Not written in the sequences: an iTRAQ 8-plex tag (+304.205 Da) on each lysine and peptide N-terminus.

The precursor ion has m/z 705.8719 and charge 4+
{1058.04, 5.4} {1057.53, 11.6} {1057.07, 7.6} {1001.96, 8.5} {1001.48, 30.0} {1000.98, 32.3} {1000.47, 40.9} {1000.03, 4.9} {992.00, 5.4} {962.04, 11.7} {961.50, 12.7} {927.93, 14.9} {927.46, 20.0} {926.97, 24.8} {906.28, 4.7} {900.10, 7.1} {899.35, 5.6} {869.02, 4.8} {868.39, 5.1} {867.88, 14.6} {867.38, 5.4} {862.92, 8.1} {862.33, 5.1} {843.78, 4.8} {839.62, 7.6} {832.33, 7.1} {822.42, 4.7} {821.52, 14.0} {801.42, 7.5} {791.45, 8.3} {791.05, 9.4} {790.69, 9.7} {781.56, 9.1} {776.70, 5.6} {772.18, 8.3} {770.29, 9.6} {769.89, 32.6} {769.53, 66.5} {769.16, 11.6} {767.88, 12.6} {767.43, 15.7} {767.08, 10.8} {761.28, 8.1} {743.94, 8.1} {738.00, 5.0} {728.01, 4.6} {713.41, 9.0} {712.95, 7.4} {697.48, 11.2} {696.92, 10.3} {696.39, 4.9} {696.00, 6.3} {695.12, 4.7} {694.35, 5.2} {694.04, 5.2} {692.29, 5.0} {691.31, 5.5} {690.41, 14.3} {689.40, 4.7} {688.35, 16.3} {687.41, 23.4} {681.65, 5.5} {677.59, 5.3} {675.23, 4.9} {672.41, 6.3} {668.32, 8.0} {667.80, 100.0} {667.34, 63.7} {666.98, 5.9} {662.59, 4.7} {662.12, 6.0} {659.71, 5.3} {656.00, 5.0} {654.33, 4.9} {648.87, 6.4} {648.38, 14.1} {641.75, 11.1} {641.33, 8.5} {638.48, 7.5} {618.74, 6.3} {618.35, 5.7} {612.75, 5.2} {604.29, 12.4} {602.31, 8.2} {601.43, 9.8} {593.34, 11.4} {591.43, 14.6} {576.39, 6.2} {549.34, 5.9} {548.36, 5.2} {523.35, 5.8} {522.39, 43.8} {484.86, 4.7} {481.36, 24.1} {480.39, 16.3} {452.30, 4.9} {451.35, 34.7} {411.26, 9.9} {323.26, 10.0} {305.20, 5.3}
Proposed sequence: LGEHNIDVLEGN[Deamidated]EQFINAAK - unlikely, 30%; LGEHNIDVLEGNEQ[Deamidated]FINAAK - unlikely, 30%; LGEHNIDVLEGNEQFIN[Deamidated]AAK - unlikely, 20%; LGEHNIDVLEGNEQFINAAK picked at isotope +1 - unlikely, 10%
Protein: Trypsin (P00761); Residues: 58-77; Organism: Sus scrofa; Neutral mass: 2819.458 Da
Fragment assignments (top candidate):
- 451.35: y1
- 452.30: y1 isotope
- 522.39: y2
- 523.35: y2 isotope
- 593.34: y3
- 604.29: b3
- 648.38: b9++
- 712.95: b10++
- 926.97: y14++
- 1000.98: b15++
- 1057.53: b16++

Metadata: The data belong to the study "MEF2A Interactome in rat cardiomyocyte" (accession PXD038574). The sample is from Rattus norvegicus. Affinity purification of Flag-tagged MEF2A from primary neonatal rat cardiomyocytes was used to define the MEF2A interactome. Sample details: strain: Sprague Dawley; material: primary neonatal cardiomyocytes; treatment: anti-Flag immunoprecipitation; medium: DMEM/F12 with 10% fetal bovine serum; mixed conditions: 3 Flag-MEF2A transfected and 3 non-transfected control IPs. Peptides were produced with trypsin as the protease. Instrument: Orbitrap Fusion, CID. Fragment m/z values are accurate only to about 0.5.